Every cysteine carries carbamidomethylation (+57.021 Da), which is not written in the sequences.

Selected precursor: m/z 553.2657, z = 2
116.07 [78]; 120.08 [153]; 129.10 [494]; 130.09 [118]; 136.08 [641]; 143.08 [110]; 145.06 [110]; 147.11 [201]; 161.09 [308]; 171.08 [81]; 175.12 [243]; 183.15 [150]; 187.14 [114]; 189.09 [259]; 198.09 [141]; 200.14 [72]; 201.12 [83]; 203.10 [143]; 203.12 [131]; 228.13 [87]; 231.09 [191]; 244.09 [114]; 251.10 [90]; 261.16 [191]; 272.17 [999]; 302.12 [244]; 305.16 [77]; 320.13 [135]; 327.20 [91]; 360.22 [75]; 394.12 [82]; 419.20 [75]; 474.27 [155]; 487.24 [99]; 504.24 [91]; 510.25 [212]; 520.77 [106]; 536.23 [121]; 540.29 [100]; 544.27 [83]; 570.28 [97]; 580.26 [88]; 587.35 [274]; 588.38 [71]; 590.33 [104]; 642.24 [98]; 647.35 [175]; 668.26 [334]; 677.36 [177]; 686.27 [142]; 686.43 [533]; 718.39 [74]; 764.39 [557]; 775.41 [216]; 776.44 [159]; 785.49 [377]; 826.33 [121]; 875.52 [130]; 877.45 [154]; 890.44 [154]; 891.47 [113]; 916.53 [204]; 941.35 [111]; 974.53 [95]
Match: GSADGAFLDPR
Confidence in the match: 99%
Mods: none
Elemental formula: C47H72N14O17
Calculated monoisotopic mass: 1104.5200 Da
Precursor error: -2.8 ppm
Matched intensity: 21%
Cleavages seen: 7 of 10
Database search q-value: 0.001
Protein's organism: Homo sapiens
Observed mass: 1104.517 Da
Order taken from the database: G1-S2, F7-D9
Ion assignments: 120.08 imm(F), 145.06 b2, 175.12 y1, 198.09 b3-H2O, 244.09 ADG internal, 272.17 y2, 544.27 p-H2O²⁺, 647.35 y5, 718.39 y6, 775.41 y7, 890.44 y8

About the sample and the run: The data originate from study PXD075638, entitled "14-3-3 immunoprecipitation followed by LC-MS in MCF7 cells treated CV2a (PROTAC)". Origin (species): Homo sapiens. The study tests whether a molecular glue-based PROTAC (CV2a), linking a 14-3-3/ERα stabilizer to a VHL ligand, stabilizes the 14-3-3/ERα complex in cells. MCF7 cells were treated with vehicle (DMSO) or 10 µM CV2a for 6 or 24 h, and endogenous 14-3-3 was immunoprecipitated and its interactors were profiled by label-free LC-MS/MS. Digestion of the proteins employed trypsin. Acquired on Orbitrap Exploris 480 with HCD.